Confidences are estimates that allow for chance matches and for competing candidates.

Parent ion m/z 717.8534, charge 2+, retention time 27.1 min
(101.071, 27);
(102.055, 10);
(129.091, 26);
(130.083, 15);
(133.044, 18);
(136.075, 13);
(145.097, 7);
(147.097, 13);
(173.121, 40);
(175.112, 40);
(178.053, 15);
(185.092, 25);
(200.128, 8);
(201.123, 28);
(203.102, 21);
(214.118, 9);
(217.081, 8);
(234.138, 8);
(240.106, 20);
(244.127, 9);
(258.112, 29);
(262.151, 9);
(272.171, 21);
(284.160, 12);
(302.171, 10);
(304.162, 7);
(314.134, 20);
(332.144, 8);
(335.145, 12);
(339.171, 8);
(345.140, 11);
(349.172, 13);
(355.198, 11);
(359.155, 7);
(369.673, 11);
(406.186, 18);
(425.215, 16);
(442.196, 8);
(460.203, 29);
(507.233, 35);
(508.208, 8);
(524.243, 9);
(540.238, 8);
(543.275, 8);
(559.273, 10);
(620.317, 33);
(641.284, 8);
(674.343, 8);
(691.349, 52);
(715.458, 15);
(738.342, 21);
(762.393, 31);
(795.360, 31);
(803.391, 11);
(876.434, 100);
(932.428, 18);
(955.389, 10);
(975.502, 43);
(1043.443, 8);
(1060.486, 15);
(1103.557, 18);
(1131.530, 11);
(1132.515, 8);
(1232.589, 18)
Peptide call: TTEQVNAALTAC[Carbamidomethyl]R (very strong, 99%)
PTMs: carbamidomethylation on C12; Calculated mass: 1433.6933 Da; Error: -0.7 ppm; Share of listed intensity explained: 48%; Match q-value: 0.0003
Peak identities:
(101.071, 27) = imm Q;
(102.055, 10) = imm E;
(129.091, 26) = none;
(130.083, 15) = none;
(133.044, 18) = imm C(cam);
(136.075, 13) = none;
(145.097, 7) = none;
(147.097, 13) = none;
(173.121, 40) = none;
(175.112, 40) = none;
(178.053, 15) = none;
(185.092, 25) = b2-H2O;
(200.128, 8) = none;
(201.123, 28) = none;
(203.102, 21) = b2;
(214.118, 9) = int VN;
(217.081, 8) = none;
(234.138, 8) = none;
(240.106, 20) = none;
(244.127, 9) = none;
(258.112, 29) = none;
(262.151, 9) = none;
(272.171, 21) = none;
(284.160, 12) = none;
(302.171, 10) = none;
(304.162, 7) = none;
(314.134, 20) = b3-H2O;
(332.144, 8) = b3;
(335.145, 12) = y2;
(339.171, 8) = none;
(345.140, 11) = none;
(349.172, 13) = none;
(355.198, 11) = none;
(359.155, 7) = int TEQ;
(369.673, 11) = none;
(406.186, 18) = y3;
(425.215, 16) = none;
(442.196, 8) = b4-H2O;
(460.203, 29) = b4;
(507.233, 35) = y4;
(508.208, 8) = none;
(524.243, 9) = none;
(540.238, 8) = none;
(543.275, 8) = y10-H2O++;
(559.273, 10) = b5;
(620.317, 33) = y5;
(641.284, 8) = none;
(674.343, 8) = none;
(691.349, 52) = y6;
(715.458, 15) = none;
(738.342, 21) = none;
(762.393, 31) = y7;
(795.360, 31) = none;
(803.391, 11) = none;
(876.434, 100) = y8;
(932.428, 18) = none;
(955.389, 10) = none;
(975.502, 43) = y9;
(1043.443, 8) = none;
(1060.486, 15) = none;
(1103.557, 18) = y10;
(1131.530, 11) = none;
(1132.515, 8) = none;
(1232.589, 18) = y11

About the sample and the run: Sample species: Musa AAB Group. Fruit pulp proteomes of two plantain banana cultivars were followed from bunch emergence to maturity to study starch and sugar synthesis and breakdown. Five plants per cultivar were sampled repeatedly, one fruit per plant, at successive weeks after bunch emergence (6 to 12 weeks analysed by proteomics), combined with metabolite quantification and flux modelling. Conditions of this sample: material: fruit pulp; extract: phenol extraction, ammonium acetate precipitation, tryptic digest. Digest: trypsin. Mass spectrometer used: Q Exactive.